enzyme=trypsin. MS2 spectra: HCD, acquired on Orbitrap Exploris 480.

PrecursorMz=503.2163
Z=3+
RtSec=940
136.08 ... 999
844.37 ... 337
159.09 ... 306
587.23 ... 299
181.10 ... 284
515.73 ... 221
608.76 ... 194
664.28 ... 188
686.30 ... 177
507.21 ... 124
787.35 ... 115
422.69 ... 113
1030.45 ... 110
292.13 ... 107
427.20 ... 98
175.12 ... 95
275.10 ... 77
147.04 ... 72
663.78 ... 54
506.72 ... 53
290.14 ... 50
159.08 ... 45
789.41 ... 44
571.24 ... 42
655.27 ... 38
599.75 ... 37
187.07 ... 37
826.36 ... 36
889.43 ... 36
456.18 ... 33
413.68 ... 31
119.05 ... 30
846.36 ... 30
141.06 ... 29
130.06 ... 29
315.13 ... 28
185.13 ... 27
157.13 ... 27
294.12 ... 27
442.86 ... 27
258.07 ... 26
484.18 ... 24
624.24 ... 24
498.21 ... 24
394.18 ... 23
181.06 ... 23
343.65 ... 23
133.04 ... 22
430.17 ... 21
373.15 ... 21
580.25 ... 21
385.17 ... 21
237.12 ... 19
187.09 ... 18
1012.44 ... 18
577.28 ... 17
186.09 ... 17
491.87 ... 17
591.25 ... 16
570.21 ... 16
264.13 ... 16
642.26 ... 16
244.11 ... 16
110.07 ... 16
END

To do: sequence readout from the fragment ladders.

The precursor ion (m/z 503.2163, charge 3+) has a neutral mass of 1506.627 Da.

y series | from C-terminus | start H2O + H+ (19.018):
y1 175.12: +156.10 = R
y2 290.14: +115.02 = D
y3 427.20: +137.06 = H
y4 587.23: +160.03 = C(+57.02)
y5 686.30: +99.07 = V
y6 787.35: +101.05 = T
y7 844.37: +57.02 = G
y8 1030.45: +186.08 = W
Intact peptide (MH+) less the final y ion: 477.18 = an unread stretch

b ladder from the N-terminus, baseline proton = 1.007:
b2 292.13: +291.12 = a gap (could be Q + Y, in either order)
b(n) 664.28: +372.15 = perhaps W + W

From b 292.13, y 1030.45 and the neutral mass: 186.06 = a gap (could be W, or A + D, or E + G, in either order)

Reading, N- to C-terminus: (291.12 Da)(186.06 Da)WGTVC(+57.02)HDR (unresolved stretches are given as masses).

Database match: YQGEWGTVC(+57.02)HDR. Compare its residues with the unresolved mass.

YQ weighs 291.122, for the gap of 291.12.
GE weighs 186.064, for the gap of 186.06.
Whole peptide: calculated 1506.631 Da, measured 1506.627.

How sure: very strong
Annotation: immonium H at 110.07, immonium C(cam) at 133.04, immonium Y at 136.08, internal GT-H2O at 141.06, internal GT at 159.08, immonium W at 159.09, y1 at 175.12, internal QG at 186.09, internal WG at 244.11, a2 at 264.13, b2-NH3 at 275.10, y2 at 290.14, b2 at 292.13, y4^2 at 294.12, internal QGE at 315.13, y5^2 at 343.65, internal GEW at 373.15, y6-H2O^2 at 385.17, y6^2 at 394.18, y7-H2O^2 at 413.68, y7^2 at 422.69, y3 at 427.20, internal GEWG at 430.17, internal TVC(+57.02)H at 498.21, y8-H2O^2 at 506.72, y8-NH3^2 at 507.21, y8^2 at 515.73, y9-H2O^2 at 571.24, y9^2 at 580.25, y4 at 587.23, y10-H2O^2 at 599.75, y10^2 at 608.76, y11-H2O^2 at 663.78, b5 at 664.28, y5 at 686.30, y6 at 787.35, y7-H2O at 826.36, y7 at 844.37, y8-H2O at 1012.44, y8 at 1030.45